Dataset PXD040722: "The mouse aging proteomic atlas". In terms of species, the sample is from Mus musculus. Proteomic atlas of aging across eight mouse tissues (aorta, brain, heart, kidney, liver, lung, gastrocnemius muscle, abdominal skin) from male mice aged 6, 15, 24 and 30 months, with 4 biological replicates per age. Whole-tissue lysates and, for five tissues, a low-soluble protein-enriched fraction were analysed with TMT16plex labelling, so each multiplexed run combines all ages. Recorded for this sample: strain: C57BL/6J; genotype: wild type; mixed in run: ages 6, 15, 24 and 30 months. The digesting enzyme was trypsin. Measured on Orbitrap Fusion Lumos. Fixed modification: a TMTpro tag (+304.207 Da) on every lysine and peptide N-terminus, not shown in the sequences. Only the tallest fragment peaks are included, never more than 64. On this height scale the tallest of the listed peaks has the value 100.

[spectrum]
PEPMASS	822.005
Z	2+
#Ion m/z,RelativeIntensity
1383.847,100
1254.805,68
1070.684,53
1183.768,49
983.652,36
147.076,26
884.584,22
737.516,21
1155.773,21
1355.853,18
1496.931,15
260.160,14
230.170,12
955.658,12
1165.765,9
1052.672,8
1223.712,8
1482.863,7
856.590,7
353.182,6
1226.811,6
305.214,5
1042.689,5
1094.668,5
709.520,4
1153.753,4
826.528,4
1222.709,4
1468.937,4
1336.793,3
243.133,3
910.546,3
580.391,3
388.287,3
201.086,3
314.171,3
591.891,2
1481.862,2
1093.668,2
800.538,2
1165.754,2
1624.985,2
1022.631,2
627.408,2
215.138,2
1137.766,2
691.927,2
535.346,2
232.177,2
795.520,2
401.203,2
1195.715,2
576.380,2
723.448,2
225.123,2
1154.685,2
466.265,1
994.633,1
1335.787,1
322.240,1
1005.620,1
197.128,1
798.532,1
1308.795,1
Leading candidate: KFVSLAELQ (almost certain)
Mods: only the fixed ones | Theoretical neutral mass: 1641.9951 Da | Intensity explained: 81% | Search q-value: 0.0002 | Observed mass: 1641.995 Da
What each peak is:
  147.08 y1+
  201.09 AE internal
  243.13 y2-NH3+
  260.16 y2+
  305.21 whole tag
  314.17 LAE internal
  401.20 SLAE internal
  709.52 a1+
  737.52 b1+
  856.59 a2+
  884.58 b2+
  955.66 a3+
  983.65 b3+
  1042.69 a4+
  1052.67 b4-H2O+
  1070.68 b4+
  1155.77 a5+
  1165.75 b5-H2O+
  1183.77 b5+
  1226.81 a6+
  1254.81 b6+
  1355.85 a7+
  1383.85 b7+
  1468.94 a8+
  1496.93 b8+